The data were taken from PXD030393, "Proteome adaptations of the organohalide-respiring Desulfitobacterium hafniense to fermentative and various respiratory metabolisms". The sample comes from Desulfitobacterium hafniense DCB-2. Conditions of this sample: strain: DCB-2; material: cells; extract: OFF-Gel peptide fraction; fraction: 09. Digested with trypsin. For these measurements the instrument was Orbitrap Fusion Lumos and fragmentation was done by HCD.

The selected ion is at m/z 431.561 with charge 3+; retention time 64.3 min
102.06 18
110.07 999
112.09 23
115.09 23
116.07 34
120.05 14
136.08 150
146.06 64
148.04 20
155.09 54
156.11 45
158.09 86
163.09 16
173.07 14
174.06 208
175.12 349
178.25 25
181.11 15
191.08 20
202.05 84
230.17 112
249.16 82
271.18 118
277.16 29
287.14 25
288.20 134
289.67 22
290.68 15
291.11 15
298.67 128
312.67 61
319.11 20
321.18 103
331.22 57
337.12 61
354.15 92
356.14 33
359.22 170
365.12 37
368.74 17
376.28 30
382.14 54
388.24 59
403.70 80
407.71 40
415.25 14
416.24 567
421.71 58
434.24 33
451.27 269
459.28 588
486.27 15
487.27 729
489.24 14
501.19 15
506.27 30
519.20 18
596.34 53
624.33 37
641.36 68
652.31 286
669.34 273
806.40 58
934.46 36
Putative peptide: (tmt)-EGAHW(diox)YLR
Chance of being right: 0.90
PTMs: a TMT 6/10/11-plex tag on the N-terminus and dioxidation on W5 | Formula: C56[13C]4H86N15[15N]O16 | Matched intensity: 81% | Bond coverage: 7 of 7 | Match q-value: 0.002 | Protein: Ribosome maturation factor RimP (rimP, B8FR10) | Residues: 32-39 | Observed mass: 1291.661 Da | Order not fixed by the main ion series: none
Marked peaks: 102.06: Imm-E; 110.07: Imm-H; 112.09: Imm-R-17; 136.08: Imm-Y; 158.09: y1-17; 175.12: y1; 230.17: intact tag; 249.16: internal-YL-28; 271.18: y2-17; 277.16: internal-YL; 288.20: y2; 312.67: b4(2+); 331.22: a1; 354.15: internal-W(diox)Y-28; 356.14: internal-HW(diox); 359.22: b1; 382.14: internal-W(diox)Y; 388.24: a2; 403.70: y5(2+); 416.24: b2; 421.71: b5(2+); 434.24: y3-17; 451.27: y3; 459.28: a3; 487.27: b3; 519.20: internal-HW(diox)Y; 596.34: a4; 624.33: b4; 652.31: y4-17; 669.34: y4; 806.40: y5; 934.46: y7